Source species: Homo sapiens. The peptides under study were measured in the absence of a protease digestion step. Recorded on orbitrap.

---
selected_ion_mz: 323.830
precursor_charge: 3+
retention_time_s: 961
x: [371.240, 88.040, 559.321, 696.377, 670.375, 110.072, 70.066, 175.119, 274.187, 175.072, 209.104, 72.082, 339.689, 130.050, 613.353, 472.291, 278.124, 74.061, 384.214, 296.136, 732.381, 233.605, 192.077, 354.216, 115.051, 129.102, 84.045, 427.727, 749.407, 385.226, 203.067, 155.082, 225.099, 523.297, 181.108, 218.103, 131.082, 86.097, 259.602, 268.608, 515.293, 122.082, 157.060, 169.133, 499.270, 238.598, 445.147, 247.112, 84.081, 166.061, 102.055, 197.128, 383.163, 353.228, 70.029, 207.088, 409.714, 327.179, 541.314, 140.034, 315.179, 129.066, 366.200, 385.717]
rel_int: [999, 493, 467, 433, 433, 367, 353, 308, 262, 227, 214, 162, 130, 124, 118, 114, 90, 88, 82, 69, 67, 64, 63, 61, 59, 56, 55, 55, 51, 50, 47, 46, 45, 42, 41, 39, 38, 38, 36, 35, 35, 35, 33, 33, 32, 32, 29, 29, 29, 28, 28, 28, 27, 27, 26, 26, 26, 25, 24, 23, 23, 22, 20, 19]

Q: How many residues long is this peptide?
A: 9 amino acid residues.

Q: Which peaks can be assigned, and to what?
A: 175.119 is y1 +R, 274.187 is y2 +V, 371.240 is y3 +P, 472.291 is y4 +T, 559.321 is y5 +S, 696.377 is y6 +H, 384.214 is y7 2+ +A, 427.727 is y8 2+ +S, 203.067 is b2 +DS, 353.228 is y3-H2O, 354.216 is y3-NH3, 541.314 is y5-H2O, 339.689 is y6-H2O 2+, 749.407 is y7-H2O, 88.040 is a1, 175.072 is a2, 169.133 is int(PV-CO), 181.108 is int(AH-CO), 197.128 is int(PV), 207.088 is int(HS-H2O), 209.104 is int(AH), 225.099 is int(HS), 278.124 is int(SAH-H2O), 296.136 is int(SAH), 70.066 is imm. P, 72.082 is imm. V, 74.061 is imm. T, 110.072 is imm. H

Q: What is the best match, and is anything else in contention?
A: DSAHSTPVR, 0.99

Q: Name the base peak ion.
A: m/z 371.240 is assigned as y3, that is, the last 3 residues (PVR), charge 1+.

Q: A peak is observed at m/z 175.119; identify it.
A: m/z 175.119 is assigned as y1, that is, the last residue (R), charge 1+.